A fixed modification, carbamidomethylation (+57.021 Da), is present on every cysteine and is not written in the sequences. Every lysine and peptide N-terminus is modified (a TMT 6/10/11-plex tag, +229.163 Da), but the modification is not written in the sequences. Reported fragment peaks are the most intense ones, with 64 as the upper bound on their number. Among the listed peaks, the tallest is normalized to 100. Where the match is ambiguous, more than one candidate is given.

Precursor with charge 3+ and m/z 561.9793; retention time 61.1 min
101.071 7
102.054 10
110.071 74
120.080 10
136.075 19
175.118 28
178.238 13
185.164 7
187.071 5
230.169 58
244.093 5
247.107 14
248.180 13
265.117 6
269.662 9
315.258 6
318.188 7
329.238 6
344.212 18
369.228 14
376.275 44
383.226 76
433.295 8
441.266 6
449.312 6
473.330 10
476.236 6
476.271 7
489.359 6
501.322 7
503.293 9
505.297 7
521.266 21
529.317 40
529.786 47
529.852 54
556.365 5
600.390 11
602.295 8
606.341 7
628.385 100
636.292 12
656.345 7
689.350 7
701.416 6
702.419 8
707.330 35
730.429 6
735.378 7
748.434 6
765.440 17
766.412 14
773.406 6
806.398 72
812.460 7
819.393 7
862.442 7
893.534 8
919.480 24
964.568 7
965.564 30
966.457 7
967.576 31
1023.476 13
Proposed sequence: GIEVHIVADATSSR 0.99
Chemical formula: C69[13C]4H123N20[15N]O24; Mass error: +0.4 ppm; Protein match: Isochorismatase domain-containing protein 1 (ISOC1, A0ABI7Y884); Residues: 225-238; Species: Felis catus; Stretches of unproven order: G1-E3, A10-S13
Annotated peaks: 102.054 = Imm-E | 110.071 = Imm-H | 175.118 = y1 | 187.071 = internal-AD | 230.169 = whole tag | 383.226 = b5++ | 501.322 = a3 | 521.266 = y5 | 529.317 = b3 | 600.390 = a4 | 628.385 = b4 | 636.292 = y6 | 707.330 = y7 | 765.440 = b5 | 806.398 = y8 | 919.480 = y9

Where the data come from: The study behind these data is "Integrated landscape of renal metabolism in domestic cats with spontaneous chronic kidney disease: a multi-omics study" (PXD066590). Species sampled: Felis catus. Conditions of this sample: material: kidney cortex. The enzyme used for digestion was trypsin. Tandem mass spectra were obtained on Orbitrap Fusion Lumos.